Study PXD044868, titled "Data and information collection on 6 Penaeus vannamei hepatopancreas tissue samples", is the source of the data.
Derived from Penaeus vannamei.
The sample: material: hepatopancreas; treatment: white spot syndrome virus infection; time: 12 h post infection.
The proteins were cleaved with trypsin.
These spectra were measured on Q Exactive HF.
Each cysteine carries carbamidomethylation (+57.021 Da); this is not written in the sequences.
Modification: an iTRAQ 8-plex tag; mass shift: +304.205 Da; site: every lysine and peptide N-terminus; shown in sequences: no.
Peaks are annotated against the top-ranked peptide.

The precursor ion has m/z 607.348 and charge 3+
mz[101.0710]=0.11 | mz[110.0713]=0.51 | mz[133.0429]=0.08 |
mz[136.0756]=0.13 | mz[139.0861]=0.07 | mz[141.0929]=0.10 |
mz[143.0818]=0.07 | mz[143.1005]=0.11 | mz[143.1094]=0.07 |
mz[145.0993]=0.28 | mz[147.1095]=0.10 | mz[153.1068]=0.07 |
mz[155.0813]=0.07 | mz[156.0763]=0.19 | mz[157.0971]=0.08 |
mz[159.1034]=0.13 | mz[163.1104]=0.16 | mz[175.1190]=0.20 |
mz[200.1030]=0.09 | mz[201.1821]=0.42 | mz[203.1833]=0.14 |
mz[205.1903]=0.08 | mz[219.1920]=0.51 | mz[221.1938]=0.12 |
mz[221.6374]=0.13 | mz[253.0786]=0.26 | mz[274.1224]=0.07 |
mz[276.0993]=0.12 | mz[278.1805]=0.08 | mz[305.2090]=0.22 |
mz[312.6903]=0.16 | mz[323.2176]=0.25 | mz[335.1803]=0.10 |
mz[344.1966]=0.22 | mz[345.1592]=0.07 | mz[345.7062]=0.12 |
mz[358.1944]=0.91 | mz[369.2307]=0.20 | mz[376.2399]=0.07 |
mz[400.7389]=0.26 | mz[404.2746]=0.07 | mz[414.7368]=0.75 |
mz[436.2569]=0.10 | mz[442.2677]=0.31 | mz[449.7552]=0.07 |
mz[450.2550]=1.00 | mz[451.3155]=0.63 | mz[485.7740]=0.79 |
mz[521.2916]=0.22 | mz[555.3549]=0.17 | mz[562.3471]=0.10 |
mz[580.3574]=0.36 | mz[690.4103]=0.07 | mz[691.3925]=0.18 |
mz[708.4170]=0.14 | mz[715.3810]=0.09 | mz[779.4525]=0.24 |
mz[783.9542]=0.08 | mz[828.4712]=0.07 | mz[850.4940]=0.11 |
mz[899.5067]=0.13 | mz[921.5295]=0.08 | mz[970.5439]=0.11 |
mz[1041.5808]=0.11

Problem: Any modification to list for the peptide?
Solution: No reportable modification.

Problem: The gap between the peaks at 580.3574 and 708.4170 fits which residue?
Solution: Gap: 128.0596 | Match: glutamine (Q) | Residue mass: 128.0586

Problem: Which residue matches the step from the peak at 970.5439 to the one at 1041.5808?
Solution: Peak-to-peak difference 71.0369; matches alanine (A), residue mass 71.0371.

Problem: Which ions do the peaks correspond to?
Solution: 451.3155 = y1+, 580.3574 = y2+, 708.4170 = y3+, 779.4525 = y4+, 850.4940 = y5+, 921.5295 = y6+, 442.2677 = b1+, 221.6374 = b1++, 555.3549 = b2+, 278.1805 = b2++, 715.3810 = b3+, 358.1944 = b3++, 828.4712 = b4+, 414.7368 = b4++, 899.5067 = b5+, 450.2550 = b5++, 970.5439 = b6+, 485.7740 = b6++, 1041.5808 = b7+, 521.2916 = b7++, 562.3471 = y2-H2O+, 690.4103 = y3-H2O+, 691.3925 = y3-NH3+, 345.7062 = y3-H2O++, 143.0818 = int(AA), 200.1030 = int(AQ), 274.1224 = int(LC), 345.1592 = int(CLA), 101.0710 = Q immonium, 110.0713 = H immonium, 133.0429 = C(cam) immonium, 305.2090 = tag ion

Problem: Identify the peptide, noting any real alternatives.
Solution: HLCLAAAAQEK, 0.99

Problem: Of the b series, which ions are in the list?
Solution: b1, b2, b3, b4, b5, b6 and b7.

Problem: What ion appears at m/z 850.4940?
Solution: That peak, m/z 850.4940, is y5+: the last 5 residues (AAQEK), charge 1+.

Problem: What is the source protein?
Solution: Uncharacterized protein (C7M84_011683, A0A3R7Q6X2), residues 106 to 116.

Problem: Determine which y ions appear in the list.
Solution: y1, y2, y3, y4, y5 and y6.